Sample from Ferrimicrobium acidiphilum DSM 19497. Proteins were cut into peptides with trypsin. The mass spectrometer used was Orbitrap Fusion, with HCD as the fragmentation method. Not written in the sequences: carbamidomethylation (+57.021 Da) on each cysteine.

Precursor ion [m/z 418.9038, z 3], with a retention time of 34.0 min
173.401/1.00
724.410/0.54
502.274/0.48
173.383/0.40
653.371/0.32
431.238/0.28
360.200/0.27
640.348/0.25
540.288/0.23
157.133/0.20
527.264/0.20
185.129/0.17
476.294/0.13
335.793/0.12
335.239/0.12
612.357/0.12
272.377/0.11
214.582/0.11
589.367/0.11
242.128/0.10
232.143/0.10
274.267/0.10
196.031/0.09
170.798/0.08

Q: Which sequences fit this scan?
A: FHLELLAAQGR, 0.99

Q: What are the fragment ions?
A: 232.143 = y2+, 360.200 = y3+, 431.238 = y4+, 502.274 = y5+, 527.264 = b4+, 612.357 = a5+, 640.348 = b5+

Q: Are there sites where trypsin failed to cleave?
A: Missed cleavages: none.